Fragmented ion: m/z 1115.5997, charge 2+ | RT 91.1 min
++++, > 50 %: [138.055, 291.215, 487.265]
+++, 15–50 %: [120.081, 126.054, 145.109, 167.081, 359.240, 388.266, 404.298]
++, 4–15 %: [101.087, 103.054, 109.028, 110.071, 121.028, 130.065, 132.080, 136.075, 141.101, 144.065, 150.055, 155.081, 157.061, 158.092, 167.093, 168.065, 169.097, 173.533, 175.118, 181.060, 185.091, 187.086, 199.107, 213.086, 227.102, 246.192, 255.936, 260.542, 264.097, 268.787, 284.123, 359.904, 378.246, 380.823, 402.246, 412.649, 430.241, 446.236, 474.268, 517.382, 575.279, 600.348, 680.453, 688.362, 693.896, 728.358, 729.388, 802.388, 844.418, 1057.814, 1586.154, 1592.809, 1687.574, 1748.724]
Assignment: (itraq4)-LNDLEDALQQAK(itraq4)EDLAR
How sure: good
Alternative assignments: -
Chemical formula: C89[13C]6H160N26[15N]2O33 | Monoisotopic mass: 2229.1845 Da | Explained intensity: 23% | Backbone bonds with an ion: 7 of 16 | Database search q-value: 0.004 | Protein match: Keratin, type II cytoskeletal 1 (KRT1, P04264) | Observed mass: 2229.185 Da | Residues the ladder does not order: L1-D3, A7-E13, L15-A16
Annotation:
145.109  intact tag
158.092  y1-NH3
175.118  y1
359.240  y3
474.268  y4
487.265  b3
600.348  b4
693.896  y11(2+)
729.388  b5
844.418  b6

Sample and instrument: Taxonomy: Homo sapiens. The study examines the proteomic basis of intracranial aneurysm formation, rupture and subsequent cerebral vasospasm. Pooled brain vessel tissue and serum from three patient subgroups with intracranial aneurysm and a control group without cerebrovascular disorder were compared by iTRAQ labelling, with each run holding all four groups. Conditions of this sample: material: brain vessel tissue; groups in itraq mix: control and three intracranial aneurysm subgroups (pooled). Protein cleavage by trypsin. Instrument = LTQ Orbitrap; fragmentation = HCD.